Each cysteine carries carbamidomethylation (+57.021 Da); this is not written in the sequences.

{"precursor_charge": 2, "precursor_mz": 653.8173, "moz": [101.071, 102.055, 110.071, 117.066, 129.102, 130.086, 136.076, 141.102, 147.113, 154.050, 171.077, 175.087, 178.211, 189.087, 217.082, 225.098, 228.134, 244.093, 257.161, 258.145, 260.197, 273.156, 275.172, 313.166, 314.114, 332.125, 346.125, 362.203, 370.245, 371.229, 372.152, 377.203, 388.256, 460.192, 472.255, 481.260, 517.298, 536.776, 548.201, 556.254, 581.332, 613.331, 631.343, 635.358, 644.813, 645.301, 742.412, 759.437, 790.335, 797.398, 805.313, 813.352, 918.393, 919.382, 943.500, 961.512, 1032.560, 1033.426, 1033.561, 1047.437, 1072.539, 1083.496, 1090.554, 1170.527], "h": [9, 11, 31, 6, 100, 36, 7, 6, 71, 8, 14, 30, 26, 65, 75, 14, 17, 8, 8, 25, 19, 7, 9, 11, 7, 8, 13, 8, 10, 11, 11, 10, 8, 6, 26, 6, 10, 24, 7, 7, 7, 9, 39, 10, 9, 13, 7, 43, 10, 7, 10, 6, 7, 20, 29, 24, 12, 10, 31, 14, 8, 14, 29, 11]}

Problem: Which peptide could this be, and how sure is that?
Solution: SEEW[Oxidation]KNEQIK - 99%

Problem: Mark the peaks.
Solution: Imm-Q (101.07), Imm-E (102.06), y1-H2O+ (129.10), y1-NH3+ (130.09), y1+ (147.11), a2+ (189.09), b2+ (217.08), int(NE) (244.09), y2+ (260.20), int(EW[Oxidation]-H2O) (314.11), int(EW[Oxidation]) (332.13), b3+ (346.13), y3-H2O+ (370.25), y3-NH3+ (371.23), int(NEQ) (372.15), y3+ (388.26), b7++ (460.19), y7-H2O++ (472.26), y7++ (481.26), y4+ (517.30), y8-H2O++ (536.78), b4+ (548.20), y5-H2O+ (613.33), y5+ (631.34), prec-H2O++ (644.81), prec-NH3++ (645.30), y6-NH3+ (742.41), y6+ (759.44), b6+ (790.34), b7+ (919.38), y7-H2O+ (943.50), y7+ (961.51), b8+ (1047.44), y8-H2O+ (1072.54), y8+ (1090.55)

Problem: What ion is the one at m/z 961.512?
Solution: At m/z 961.512: y7+, corresponding to the last 7 residues (WKNEQIK), charge 1+.

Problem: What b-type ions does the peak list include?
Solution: b2, b3, b4, b6, b7 and b8.

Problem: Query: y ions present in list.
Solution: y1, y2, y3, y4, y5, y6, y7 and y8.

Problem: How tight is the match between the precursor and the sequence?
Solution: The theoretical value, m/z 653.8173, yields a relative error of 0.0 ppm.